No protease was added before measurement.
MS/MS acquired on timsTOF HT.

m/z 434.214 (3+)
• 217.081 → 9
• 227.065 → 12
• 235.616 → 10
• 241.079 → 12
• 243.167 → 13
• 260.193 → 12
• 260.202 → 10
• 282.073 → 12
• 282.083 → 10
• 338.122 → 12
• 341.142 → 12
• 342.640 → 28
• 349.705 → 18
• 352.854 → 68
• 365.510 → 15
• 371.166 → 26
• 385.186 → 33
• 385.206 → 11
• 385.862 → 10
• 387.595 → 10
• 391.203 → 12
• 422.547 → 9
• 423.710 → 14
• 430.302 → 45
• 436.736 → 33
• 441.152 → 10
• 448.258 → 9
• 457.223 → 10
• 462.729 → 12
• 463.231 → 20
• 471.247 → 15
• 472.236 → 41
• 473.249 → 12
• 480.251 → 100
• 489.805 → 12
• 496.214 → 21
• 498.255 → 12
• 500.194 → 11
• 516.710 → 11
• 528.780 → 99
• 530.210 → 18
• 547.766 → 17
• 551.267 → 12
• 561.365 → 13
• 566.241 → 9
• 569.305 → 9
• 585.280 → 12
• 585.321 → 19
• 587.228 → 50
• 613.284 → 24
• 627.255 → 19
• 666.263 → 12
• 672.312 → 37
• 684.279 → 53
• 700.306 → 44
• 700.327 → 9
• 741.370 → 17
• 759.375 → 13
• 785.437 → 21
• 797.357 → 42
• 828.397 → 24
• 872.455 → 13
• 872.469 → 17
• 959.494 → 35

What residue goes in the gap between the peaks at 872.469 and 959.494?
A difference of 87.025 is observed; it matches serine (S), residue mass 87.032.

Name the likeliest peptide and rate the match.
#1 EDPSSSHMGIKI (confident)

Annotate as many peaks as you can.
260.193 = y2, 430.302 = y4, 349.705 = y6²⁺, 785.437 = y7, 872.469 = y8, 436.736 = y8²⁺, 959.494 = y9, 480.251 = y9²⁺, 528.780 = y10²⁺, 352.854 = y10³⁺, 243.167 = y2-NH3, 471.247 = y9-H2O²⁺, 227.065 = b2-H2O, 217.081 = a2, 496.214 = PSSSH internal, 627.255 = PSSSHM internal